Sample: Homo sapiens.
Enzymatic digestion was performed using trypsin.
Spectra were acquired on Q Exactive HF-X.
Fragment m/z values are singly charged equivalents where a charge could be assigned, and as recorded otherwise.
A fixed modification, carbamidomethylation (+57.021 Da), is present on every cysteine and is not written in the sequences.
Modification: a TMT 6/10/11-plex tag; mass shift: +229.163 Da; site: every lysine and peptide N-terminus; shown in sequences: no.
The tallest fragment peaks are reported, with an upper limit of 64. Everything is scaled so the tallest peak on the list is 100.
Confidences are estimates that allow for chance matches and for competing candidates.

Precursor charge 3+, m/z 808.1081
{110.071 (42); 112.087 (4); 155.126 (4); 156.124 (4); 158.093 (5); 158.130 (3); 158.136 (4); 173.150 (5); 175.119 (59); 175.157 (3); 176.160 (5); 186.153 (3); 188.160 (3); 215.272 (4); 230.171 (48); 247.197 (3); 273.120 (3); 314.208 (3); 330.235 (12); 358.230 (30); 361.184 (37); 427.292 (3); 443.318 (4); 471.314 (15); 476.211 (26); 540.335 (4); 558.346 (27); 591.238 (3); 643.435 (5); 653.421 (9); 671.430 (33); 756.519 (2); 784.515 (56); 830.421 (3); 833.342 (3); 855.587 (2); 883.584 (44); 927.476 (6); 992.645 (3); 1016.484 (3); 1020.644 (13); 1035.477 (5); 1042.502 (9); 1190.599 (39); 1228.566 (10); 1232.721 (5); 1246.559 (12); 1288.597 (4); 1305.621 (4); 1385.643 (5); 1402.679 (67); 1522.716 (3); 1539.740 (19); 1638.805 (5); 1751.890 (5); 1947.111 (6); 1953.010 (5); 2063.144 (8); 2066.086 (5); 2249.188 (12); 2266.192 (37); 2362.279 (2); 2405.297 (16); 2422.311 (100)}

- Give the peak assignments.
  - 175.119: y1+
- 361.184: y3+
- 476.211: y4+
- 591.238: y5+
- 833.342: y7+
- 1190.599: y8+
- 1305.621: y9+
- 1402.679: y10+
- 1539.740: y11+
- 1638.805: y12+
- 1751.890: y13+
- 358.230: b1+
- 471.314: b2+
- 558.346: b3+
- 671.430: b4+
- 784.515: b5+
- 883.584: b6+
- 1020.644: b7+
- 1232.721: b9+
- 1947.111: b13+
- 158.093: y1-NH3+
- 273.120: y2-NH3+
- 1288.597: y9-NH3+
- 1385.643: y10-NH3+
- 1522.716: y11-NH3+
- 540.335: b3-H2O+
- 653.421: b4-H2O+
- 330.235: a1+
- 443.318: a2+
- 643.435: a4+
- 756.519: a5+
- 855.587: a6+
- 992.645: a7+
- 2422.311: precursor+
- 314.208: LSI internal
- 427.292: LSIL internal
- 927.476: PDKNQD internal
- 110.071: Imm-H
- 112.087: Imm-R-NH3
- 230.171: tag ion

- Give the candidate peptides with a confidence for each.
  QLSILVHPDKNQDDADR (confidence 99%)

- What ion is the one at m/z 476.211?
  At m/z 476.211 the ion is y4+, which denotes the last 4 residues (DADR), charge 1+.

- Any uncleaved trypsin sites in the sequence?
  1 (after K10).